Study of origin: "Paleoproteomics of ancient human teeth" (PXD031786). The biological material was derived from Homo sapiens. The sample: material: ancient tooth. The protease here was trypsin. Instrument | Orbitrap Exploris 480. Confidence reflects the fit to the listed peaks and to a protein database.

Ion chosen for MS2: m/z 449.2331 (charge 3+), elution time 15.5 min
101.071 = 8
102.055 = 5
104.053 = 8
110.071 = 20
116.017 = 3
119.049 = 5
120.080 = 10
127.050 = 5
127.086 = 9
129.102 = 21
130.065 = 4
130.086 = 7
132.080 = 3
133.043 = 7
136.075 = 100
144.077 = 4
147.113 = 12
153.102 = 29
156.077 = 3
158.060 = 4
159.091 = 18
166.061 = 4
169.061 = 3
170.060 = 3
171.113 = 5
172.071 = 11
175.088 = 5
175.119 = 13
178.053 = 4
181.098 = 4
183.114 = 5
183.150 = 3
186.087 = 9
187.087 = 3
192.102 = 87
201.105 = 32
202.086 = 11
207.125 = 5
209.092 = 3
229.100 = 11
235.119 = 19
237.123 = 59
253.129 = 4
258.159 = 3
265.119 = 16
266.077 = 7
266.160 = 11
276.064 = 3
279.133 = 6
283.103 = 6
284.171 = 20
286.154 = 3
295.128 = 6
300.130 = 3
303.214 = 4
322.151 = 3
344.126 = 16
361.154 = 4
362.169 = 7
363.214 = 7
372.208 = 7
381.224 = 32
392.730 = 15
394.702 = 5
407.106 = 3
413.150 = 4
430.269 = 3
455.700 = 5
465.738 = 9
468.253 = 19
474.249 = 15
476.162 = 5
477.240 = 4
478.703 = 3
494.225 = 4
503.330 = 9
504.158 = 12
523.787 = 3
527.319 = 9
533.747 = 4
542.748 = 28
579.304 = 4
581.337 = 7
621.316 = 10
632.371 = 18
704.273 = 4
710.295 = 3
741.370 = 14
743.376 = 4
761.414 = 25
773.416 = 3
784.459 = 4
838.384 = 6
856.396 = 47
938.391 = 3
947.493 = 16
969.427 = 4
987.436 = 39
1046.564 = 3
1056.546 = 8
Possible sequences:
- NGQVWEESLKR (90%)
Theoretical neutral mass: 1344.6786 Da; Mass error: -0.8 ppm; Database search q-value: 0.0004; Source protein: Lactoperoxidase (LPO, P22079); Location: 87-97; Protein's organism: Homo sapiens
Annotation: {"imm(Q)": 101.071, "imm(E)": 102.055, "a2": 144.077, "imm(W)": 159.091, "b2": 172.071, "y1": 175.119, "b3-NH3": 283.103, "b3": 300.130, "y2": 303.214, "y6-H2O++": 372.208, "y7-NH3++": 465.738, "y7++": 474.249, "y4": 503.330, "y8++": 523.787, "y9-NH3++": 579.304, "y5": 632.371, "y6": 761.414, "y7": 947.493, "y8": 1046.564}
Probable co-eluting peptide: YTPMDC(cam)ISPHK (3+, m/z 450.20): y1 147.113, b2 265.119, y2 284.171, b3 362.169, y3 381.224, y4 468.253, y5 581.337, y6 741.370, y7 856.396, y8 987.436